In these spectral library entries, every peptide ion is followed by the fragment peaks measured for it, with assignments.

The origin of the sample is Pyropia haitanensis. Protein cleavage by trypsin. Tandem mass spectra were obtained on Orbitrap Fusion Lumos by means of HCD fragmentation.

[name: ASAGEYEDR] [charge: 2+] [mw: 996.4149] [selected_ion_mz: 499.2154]
 ProductMz  INTENSITY annotation
   129.101          9
   131.081         17       a(2)
   141.065          7   b(2)-H2O
   141.102          9
   147.112         11
   159.076         19       b(2)
   169.097         12
   175.119         11       y(1)
   181.060          8
   189.087          7
   199.071         25
   201.123         23
   212.102          9   b(3)-H2O
   217.081          7
   224.102          7
   270.109          9
   284.160          8
   290.145         10       y(2)
   298.140         16
   301.187         20
   315.204          9
   355.198         82
   394.247          7
   412.256        100
   419.188          7       y(3)
   481.243          9
   490.727          7
   523.286          9
   541.301         11
   563.283          7
   582.254         34       y(4)
   612.336         27
   640.357          9
   709.389         68
   711.322         13
   751.382          7
   768.319         64       y(6)
   780.418         10
   839.354         42       y(7)
   926.388          9       y(8)
ID confidence: confident

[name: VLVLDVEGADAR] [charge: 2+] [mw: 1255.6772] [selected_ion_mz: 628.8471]
 ProductMz  INTENSITY annotation
   119.868          7
   127.784          7
   149.798          8
   175.119         21       y(1)
   178.205         19
   178.242         47
   185.165         65       a(2)
   213.160         83       b(2)
   246.156         34       y(2)
   270.029          9
   312.229         23       b(3)
   328.185         14 VLD internal
   343.167         45   y(3)-H2O
   353.185         15
   464.220         13
   489.233         20       y(5)
   514.275         10
   587.296         18
   611.384         15
   618.276         28       y(6)
   663.879         15
   705.362         44
   717.357         29       y(7)
   755.955         11
   832.384         73       y(8)
   848.990         12
   945.469        100       y(9)
   946.457         35
   979.498         12
  1029.510         16
  1044.538         52      y(10)
  1045.560         23
ID confidence: confident

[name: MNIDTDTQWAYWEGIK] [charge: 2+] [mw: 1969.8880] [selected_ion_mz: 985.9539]
 ProductMz  INTENSITY annotation
   159.091          6      Imm-W
   178.236         24
   200.139         12 NI-CO internal
   201.069         20
   217.081          6 DT internal
   218.093          6       a(2)
   228.135         11 NI internal
   229.064         17   b(2)-NH3
   246.091        100       b(2)
   314.157         10
   316.131          6 WE internal
   317.220         27       y(3)
   343.164          7 NID internal
   359.177          9       b(3)
   373.151          7 WEG internal
   421.184          6
   446.264         21       y(4)
   457.184          7   b(4)-NH3
   474.202          6       b(4)
   607.261          7
   632.344         48       y(5)
   747.312          7
   795.410         42       y(6)
   818.345         12
   866.442         40       y(7)
   967.924          7
   968.441          6
   976.929          8
  1052.528         38       y(8)
  1163.552         12   y(9)-NH3
  1180.603         11       y(9)
  1181.568         10
  1281.646         16      y(10)
  1282.631         15
  1396.672         14      y(11)
  1397.670         15  y(11) 13C
  1497.709         21      y(12)
  1594.738          6  y(13)-H2O
  1612.727         21      y(13)
  1613.740         26  y(13) 13C
ID confidence: confident